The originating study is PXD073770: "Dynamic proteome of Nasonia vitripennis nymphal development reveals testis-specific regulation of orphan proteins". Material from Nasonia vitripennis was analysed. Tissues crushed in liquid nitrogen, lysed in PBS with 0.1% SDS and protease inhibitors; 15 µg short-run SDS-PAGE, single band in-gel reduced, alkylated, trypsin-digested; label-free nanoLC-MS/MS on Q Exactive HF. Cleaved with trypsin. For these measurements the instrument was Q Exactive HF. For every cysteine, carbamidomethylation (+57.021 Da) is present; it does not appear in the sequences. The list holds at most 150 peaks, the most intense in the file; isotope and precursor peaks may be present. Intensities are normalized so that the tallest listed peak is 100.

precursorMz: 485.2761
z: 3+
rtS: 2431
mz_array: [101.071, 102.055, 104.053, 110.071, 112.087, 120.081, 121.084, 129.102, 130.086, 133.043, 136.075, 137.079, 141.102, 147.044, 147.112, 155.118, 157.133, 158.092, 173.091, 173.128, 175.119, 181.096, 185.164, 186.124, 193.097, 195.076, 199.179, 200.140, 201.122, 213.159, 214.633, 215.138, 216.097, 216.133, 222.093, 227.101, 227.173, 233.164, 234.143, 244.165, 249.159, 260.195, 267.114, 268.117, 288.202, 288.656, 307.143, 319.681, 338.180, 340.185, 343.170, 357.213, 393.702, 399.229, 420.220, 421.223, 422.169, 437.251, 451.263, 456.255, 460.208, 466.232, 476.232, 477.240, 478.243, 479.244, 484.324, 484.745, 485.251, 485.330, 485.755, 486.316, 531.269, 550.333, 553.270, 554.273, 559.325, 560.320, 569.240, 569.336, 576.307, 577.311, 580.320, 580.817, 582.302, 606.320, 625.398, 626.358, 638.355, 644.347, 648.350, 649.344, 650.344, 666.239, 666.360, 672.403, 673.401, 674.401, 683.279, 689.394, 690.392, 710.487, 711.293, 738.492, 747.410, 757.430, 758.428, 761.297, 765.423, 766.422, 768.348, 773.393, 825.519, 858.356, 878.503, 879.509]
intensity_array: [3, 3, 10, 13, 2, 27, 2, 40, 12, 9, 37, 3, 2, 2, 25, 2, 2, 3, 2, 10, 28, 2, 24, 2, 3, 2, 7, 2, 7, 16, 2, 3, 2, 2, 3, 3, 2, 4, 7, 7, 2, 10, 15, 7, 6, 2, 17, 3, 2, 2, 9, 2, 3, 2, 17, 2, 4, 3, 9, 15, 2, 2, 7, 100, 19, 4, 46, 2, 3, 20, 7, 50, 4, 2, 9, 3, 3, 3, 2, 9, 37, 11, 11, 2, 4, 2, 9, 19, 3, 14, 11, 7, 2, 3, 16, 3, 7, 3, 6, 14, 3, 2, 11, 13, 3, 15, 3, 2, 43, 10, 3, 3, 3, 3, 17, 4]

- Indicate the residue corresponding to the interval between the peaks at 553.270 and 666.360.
  They sit 113.090 apart, and that matches leucine or isoleucine (L/I) (residue mass 113.084).

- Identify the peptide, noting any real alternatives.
  SQIHSIVLVGGSTR (confident)

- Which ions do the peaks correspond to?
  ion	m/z
imm(Q)	101.071
imm(H)	110.071
imm(R-NH3)	112.087
y1-NH3+	158.092
y1+	175.119
b2+	216.097
y6++	288.656
IHS internal	338.180
y4+	420.220
y4+ M+1	421.223
HSIV internal	437.251
IHSI internal	451.263
y5-NH3+	460.208
b4+	466.232
y5+	477.240
y5+ M+1	478.243
y5+ M+2	479.244
b5+	553.270
b5+ M+1	554.273
y6+	576.307
y6+ M+1	577.311
a6+	638.355
b6-H2O+	648.350
b6+	666.360
y7+	689.394
y7+ M+1	690.392
b7-H2O+	747.410
b7+	765.423
b7+ M+1	766.422
b8+	878.503
b8+ M+1	879.509

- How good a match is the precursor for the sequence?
  The theoretical m/z is 485.2756, which gives an error of +1.1 ppm.

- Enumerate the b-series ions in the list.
  b2, b4, b5, b6, b7 and b8.

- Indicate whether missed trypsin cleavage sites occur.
  The peptide contains none.

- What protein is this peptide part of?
  Heat shock 70 kDa protein cognate 4 (100120280, A0A7M7GD64), residues 329 to 342.